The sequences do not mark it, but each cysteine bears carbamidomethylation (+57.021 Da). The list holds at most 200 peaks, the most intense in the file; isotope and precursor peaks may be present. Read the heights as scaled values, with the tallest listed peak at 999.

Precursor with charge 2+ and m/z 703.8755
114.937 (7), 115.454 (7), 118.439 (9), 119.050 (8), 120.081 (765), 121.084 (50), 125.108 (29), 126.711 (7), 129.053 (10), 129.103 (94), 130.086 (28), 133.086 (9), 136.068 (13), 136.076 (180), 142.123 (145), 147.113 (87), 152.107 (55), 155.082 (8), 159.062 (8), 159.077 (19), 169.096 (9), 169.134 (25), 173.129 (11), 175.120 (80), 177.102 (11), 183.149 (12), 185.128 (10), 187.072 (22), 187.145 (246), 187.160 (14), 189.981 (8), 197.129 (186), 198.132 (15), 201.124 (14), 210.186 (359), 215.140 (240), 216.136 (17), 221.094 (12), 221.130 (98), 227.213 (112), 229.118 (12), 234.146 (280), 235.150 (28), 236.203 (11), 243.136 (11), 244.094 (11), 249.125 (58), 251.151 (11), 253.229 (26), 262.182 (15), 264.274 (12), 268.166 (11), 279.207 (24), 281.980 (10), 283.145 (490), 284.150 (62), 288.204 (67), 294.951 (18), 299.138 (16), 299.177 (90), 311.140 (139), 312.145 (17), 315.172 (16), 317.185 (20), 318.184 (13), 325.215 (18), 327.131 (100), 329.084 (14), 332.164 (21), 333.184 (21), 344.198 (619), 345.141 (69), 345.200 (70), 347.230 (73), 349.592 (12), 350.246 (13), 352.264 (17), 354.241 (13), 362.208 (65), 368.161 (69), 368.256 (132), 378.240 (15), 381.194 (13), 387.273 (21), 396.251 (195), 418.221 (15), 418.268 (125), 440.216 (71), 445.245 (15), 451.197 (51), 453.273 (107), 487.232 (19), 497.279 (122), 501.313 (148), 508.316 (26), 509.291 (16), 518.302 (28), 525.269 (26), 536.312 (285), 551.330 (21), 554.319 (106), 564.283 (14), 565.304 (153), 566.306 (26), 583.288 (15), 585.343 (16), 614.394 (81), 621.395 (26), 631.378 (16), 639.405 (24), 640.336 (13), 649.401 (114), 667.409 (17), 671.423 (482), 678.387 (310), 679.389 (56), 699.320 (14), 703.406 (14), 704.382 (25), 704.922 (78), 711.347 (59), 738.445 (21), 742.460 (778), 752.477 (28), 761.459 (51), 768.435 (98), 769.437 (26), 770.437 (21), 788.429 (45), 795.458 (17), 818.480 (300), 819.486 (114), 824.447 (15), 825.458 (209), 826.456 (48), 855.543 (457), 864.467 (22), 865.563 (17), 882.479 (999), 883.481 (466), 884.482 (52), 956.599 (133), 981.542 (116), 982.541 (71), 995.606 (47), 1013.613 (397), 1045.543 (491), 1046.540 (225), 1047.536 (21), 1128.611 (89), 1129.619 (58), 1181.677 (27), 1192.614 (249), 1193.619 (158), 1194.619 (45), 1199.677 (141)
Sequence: LTFYGFLM[Oxidation]ALSK, probability 99%
Error: +3.5 ppm
Backbone bonds with an ion: 10 of 11
From protein: Centriolar satellite-associated tubulin polyglutamylase complex regulator 1 (CSTPP1, Q9H6J7)
Protein positions: 233-244
Taxon: Homo sapiens
Observed mass: 1405.736 Da
Order not shown by the fragments: L1-T2
Fragment ions: 882.479 = y8; 120.081 = imm. F; 344.198 = b3-H2O; 1045.543 = y9; 283.145 = internal-FY-CO; 883.481 = y8 iso1; 678.387 = y6; 818.480 = y8-CH4SO; 234.146 = y2; 1192.614 = y10; 187.145 = a2; 215.140 = b2; 1046.540 = y9 iso1; 825.458 = y7; 197.129 = b2-H2O; 136.076 = imm. Y; 1193.619 = y10 iso1; 565.304 = y5; 311.140 = internal-FY; 418.268 = y4; 497.279 = a4; 981.542 = y9-CH4SO; 819.486 = y8-CH4SO iso1; 221.130 = internal-TF-CO; 129.103 = y1-H2O; 1128.611 = y10-CH4SO; 147.113 = y1; 614.394 = y6-CH4SO; 347.230 = y3; 982.541 = y9-CH4SO iso1; 345.200 = b3-H2O iso1; 368.161 = internal-FYG; 362.208 = b3; 284.150 = internal-FY-CO iso1; 711.347 = b6-H2O; 249.125 = internal-TF; 1129.619 = y10-CH4SO iso1; 679.389 = y6 iso1; 884.482 = y8 iso2; 761.459 = y7-CH4SO; 121.084 = imm. F iso1; 826.456 = y7 iso1; 1194.619 = y10 iso2; 235.150 = y2 iso1; 130.086 = y1-NH3; 566.306 = y5 iso1; 525.269 = b4; 864.467 = y8-H2O; 1047.536 = y9 iso2; 332.164 = internal-LM[Oxidation]A; 216.136 = y2-H2O; 312.145 = internal-FY iso1; 198.132 = b2-H2O iso1; 564.283 = b5-H2O; 201.124 = internal-LS; 318.184 = internal-GFL; 221.094 = internal-YG; 173.129 = internal-LS-CO; 185.128 = internal-AL

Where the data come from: Source organism: Homo sapiens. The peptides come from proteins digested with trypsin. The technique used to fragment the peptides was HCD.